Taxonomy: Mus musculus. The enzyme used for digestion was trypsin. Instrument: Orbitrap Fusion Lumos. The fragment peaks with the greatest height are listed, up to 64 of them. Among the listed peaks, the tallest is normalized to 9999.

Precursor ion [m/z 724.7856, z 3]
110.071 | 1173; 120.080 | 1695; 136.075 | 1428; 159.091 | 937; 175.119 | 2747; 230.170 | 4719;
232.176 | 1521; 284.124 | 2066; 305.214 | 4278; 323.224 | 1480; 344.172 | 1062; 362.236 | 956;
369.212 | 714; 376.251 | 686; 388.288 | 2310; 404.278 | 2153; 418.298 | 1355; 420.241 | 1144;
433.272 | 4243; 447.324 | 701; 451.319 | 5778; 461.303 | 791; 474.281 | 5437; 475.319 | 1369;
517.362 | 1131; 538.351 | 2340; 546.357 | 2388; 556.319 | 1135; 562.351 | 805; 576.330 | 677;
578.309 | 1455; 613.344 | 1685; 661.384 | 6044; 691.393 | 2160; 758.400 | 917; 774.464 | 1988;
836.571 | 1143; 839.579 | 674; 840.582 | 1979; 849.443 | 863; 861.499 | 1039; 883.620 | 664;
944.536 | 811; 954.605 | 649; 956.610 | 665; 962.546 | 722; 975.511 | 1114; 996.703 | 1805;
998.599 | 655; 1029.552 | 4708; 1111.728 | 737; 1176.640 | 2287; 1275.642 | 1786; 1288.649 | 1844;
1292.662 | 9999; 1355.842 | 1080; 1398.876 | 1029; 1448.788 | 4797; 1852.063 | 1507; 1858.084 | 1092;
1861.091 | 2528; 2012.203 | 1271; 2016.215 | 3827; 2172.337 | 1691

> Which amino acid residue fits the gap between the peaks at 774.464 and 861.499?
The gap equals 87.035 and corresponds to serine (S), which has a residue mass of 87.032.

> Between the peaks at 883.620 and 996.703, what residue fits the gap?
The residue mass of leucine or isoleucine (L/I) is 113.084, which matches the gap of 113.083.

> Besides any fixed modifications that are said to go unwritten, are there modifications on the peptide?
Yes, it is modified: a TMTpro tag on the N-terminus, a TMTpro tag on K10 and a TMTpro tag on K11.

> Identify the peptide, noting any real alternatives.
#1 (+304.21)-QIDLSTVDLK(+304.21)K(+304.21)	99%

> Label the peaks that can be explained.
451.32 is y1+; 883.62 is y2+; 996.70 is y3+; 1111.73 is y4+; 1398.88 is y7+; 433.27 is b1+; 546.36 is b2+; 661.38 is b3+; 774.46 is b4+; 861.50 is b5+; 962.55 is b6+; 1176.64 is b8+; 944.54 is b6-H2O+; 2172.34 is p+; 305.21 is whole tag

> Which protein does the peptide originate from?
Mesencephalic astrocyte-derived neurotrophic factor (Manf, Q9CXI5), residues 121 to 131.